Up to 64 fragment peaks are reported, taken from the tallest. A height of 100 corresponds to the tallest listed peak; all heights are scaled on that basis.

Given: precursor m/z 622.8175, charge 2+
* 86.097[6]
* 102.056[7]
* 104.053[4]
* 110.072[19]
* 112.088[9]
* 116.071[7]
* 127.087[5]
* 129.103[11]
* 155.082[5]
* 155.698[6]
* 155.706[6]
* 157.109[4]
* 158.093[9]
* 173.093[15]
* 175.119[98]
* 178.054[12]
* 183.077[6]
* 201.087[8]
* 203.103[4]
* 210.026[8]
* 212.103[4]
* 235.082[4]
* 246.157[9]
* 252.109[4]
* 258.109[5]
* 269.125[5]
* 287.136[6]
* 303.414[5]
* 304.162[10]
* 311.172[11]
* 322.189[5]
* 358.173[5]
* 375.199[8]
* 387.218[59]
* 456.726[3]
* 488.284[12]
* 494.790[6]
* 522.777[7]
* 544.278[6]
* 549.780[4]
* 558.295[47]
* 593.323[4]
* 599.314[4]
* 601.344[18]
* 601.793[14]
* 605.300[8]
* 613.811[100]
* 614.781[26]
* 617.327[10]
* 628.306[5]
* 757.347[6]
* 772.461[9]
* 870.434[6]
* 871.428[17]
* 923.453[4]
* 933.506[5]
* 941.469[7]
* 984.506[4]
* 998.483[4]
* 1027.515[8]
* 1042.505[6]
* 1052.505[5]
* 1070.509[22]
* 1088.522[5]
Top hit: EAGVDREIAER [0.99]
Mods: none | Chemical formula: C50H85N17O20 | Calculated monoisotopic mass: 1243.6157 Da | Precursor mass error: +3.8 ppm | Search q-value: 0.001 | From protein: Protein NorQ (norQ, A0A0S4KS02) | Location: 193-203 | Measured neutral mass: 1243.620 Da
Assigned peaks:
86.097 → imm(L/I)
102.056 → a1
112.088 → imm(R-NH3)
157.109 → y1-H2O
158.093 → y1-NH3
173.093 → a2
175.119 → y1
183.077 → b2-H2O
201.087 → b2
258.109 → b3
287.136 → y2-NH3
304.162 → y2
358.173 → y3-NH3
375.199 → y3
387.218 → y6 2+
488.284 → y4
522.777 → y9 2+
549.780 → y10-NH3 2+
558.295 → y10 2+
599.314 → y5-H2O
613.811 → precursor-H2O 2+
617.327 → y5
628.306 → b6
757.347 → b7
870.434 → b8
871.428 → y7-NH3
923.453 → b9-H2O
941.469 → b9
1027.515 → y9-NH3
1052.505 → b10-H2O
1070.509 → b10

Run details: In terms of species, the sample is from Candidatus Nitrospira inopinata. The enzyme used for digestion was trypsin. Fragmentation was carried out by HCD, with Q Exactive HF as the instrument.